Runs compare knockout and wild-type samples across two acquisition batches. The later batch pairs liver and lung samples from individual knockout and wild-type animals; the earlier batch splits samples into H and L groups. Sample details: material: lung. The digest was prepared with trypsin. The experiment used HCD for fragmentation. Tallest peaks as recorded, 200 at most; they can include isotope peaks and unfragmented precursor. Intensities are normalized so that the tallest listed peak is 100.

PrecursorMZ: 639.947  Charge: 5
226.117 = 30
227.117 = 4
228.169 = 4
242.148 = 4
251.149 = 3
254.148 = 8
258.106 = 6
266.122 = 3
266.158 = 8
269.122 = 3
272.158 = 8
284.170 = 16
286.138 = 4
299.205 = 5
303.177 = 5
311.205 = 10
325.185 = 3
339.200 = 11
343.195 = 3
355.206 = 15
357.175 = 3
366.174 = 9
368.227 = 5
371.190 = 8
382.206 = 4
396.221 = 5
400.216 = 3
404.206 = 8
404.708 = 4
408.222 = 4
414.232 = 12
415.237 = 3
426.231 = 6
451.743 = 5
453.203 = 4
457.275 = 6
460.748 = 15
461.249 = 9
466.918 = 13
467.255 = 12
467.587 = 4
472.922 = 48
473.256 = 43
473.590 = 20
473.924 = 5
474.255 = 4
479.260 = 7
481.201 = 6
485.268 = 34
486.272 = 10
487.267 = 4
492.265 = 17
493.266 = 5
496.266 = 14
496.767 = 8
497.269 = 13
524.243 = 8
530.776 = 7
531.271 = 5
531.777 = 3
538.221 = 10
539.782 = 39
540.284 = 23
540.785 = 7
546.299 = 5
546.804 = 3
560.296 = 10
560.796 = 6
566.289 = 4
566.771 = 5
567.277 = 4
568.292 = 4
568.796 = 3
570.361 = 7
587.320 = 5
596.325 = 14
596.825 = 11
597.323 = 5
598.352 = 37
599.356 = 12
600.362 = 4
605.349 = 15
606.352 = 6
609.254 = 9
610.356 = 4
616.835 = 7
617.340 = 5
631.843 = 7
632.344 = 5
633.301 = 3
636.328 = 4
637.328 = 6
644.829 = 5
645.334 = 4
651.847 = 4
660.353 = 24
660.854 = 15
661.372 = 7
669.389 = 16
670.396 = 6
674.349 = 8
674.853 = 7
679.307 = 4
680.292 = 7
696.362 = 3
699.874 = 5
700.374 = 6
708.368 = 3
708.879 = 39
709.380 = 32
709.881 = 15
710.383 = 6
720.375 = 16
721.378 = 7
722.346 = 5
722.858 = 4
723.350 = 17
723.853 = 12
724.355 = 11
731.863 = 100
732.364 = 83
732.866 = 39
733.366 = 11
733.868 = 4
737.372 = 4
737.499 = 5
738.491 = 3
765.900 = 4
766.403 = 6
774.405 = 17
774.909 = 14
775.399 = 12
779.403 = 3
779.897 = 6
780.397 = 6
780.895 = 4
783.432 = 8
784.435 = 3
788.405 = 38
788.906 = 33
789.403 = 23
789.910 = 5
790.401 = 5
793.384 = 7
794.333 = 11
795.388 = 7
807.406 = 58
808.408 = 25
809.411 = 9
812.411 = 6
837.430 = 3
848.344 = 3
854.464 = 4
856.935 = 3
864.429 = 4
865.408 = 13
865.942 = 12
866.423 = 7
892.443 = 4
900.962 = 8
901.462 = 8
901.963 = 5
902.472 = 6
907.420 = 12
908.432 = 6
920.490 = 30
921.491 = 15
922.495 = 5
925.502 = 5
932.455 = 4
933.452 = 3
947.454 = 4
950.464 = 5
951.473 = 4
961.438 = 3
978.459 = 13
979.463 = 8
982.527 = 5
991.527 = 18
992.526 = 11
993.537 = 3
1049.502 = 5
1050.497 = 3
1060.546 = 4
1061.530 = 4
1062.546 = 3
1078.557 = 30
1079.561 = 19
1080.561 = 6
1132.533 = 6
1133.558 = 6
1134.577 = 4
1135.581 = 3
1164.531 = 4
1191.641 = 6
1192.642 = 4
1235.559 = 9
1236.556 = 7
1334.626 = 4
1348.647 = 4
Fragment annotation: nothing assigned
Peptide call: no reliable match